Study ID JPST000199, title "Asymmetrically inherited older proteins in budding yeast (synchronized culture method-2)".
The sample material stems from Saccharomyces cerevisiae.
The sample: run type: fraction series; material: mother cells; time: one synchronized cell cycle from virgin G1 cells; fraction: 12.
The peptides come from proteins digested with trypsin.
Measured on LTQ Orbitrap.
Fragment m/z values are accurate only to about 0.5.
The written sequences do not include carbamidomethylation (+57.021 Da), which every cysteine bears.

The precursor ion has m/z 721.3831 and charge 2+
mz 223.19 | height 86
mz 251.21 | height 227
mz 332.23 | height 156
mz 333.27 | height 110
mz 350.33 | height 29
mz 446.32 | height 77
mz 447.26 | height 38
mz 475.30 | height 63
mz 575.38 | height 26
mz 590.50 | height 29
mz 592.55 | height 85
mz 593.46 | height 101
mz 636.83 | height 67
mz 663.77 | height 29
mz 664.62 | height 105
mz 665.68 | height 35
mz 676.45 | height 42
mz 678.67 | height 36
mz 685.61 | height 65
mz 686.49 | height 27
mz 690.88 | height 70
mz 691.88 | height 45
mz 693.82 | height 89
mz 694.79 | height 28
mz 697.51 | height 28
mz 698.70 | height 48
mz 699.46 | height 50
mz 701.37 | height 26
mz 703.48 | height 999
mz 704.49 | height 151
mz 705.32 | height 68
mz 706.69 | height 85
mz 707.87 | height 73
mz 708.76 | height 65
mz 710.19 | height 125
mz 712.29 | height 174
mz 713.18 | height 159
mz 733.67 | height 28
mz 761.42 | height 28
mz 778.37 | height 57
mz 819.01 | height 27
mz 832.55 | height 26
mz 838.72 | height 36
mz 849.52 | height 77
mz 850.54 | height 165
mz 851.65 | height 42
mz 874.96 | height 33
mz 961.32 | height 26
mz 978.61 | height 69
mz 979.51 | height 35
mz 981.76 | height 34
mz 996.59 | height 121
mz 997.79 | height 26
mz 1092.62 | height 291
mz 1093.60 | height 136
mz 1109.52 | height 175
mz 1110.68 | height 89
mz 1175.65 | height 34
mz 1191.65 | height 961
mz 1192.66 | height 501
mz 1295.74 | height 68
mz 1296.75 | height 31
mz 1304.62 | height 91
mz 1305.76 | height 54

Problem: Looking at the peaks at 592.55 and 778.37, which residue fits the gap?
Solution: gap=185.82; residue=tryptophan (W); residue mass=186.08

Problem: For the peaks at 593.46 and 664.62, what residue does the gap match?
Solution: The gap is 71.16, which matches alanine (A), residue mass 71.04.

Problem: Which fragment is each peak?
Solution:
mz,ion
333.27,y3+
593.46,y5+
664.62,y6+
850.54,y7+
1092.62,y9+
1191.65,y10+
1304.62,y11+
251.21,b2+
350.33,b3+
592.55,b5+
778.37,b6+
849.52,b7+
996.59,b8+
1295.74,b11+
332.23,b3-H2O+
761.42,b6-NH3+
223.19,a2+
712.29,p-H2O++
665.68,y6+ 13C
851.65,y7+ 13C
997.79,b8+ 13C
1093.60,y9+ 13C
1192.66,y10+ 13C
1296.75,b11+ 13C
1305.76,y11+ 13C

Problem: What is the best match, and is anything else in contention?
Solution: HIVNQWAFIGEK
Confidence in the match: very high

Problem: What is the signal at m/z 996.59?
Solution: The peak at m/z 996.59 is assigned to b8+, which represents the first 8 residues (HIVNQWAF), charge 1+.